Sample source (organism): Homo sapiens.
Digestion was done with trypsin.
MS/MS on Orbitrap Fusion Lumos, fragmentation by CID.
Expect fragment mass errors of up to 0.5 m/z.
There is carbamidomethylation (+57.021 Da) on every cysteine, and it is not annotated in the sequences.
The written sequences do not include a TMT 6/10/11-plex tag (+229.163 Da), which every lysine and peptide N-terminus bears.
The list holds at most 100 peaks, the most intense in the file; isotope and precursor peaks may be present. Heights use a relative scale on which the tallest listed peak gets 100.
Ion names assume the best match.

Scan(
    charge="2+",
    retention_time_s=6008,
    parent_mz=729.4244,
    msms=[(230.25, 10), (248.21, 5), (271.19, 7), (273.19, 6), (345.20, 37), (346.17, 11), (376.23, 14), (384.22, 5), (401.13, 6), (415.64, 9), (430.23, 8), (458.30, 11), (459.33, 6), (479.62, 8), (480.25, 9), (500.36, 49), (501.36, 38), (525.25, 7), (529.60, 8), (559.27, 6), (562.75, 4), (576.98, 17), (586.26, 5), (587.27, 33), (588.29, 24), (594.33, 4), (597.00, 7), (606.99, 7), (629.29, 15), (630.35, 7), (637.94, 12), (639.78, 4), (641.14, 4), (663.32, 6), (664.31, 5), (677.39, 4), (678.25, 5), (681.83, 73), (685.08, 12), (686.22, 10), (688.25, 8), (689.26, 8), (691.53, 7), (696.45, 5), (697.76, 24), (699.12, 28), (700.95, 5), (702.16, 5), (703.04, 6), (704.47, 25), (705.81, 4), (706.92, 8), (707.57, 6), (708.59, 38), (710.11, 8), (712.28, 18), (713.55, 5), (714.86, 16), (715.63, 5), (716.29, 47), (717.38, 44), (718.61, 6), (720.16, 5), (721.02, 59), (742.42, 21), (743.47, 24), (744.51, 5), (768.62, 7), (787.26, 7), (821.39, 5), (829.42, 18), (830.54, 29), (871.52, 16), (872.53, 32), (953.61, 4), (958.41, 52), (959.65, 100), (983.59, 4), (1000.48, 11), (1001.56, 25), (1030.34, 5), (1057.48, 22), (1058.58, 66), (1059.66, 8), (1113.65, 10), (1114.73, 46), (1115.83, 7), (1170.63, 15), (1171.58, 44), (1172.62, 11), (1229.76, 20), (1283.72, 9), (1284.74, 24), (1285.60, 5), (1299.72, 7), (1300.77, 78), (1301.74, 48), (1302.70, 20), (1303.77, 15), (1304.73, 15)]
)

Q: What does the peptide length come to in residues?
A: 10 residues long.

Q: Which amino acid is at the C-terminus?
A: Arginine, written R.

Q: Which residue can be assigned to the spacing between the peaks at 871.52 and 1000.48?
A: Delta = 128.96; match: glutamate (E) (residue mass 129.04).

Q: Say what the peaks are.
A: 271.19 is y2-NH3+ | 345.20 is b1+ | 384.22 is y3-NH3+ | 401.13 is y3+ | 430.23 is a2+ | 458.30 is b2+ | 500.36 is y4+ | 559.27 is a3+ | 587.27 is b3+ | 629.29 is y5+ | 630.35 is y5+ M+1 | 688.25 is a4+ | 716.29 is b4+ | 742.42 is y6+ | 829.42 is b5+ | 871.52 is y7+ | 958.41 is b6+ | 983.59 is y8-NH3+ | 1000.48 is y8+ | 1057.48 is b7+ | 1113.65 is y9+ | 1170.63 is b8+ | 1283.72 is b9+

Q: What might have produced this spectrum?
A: DLEELEVILR, almost certain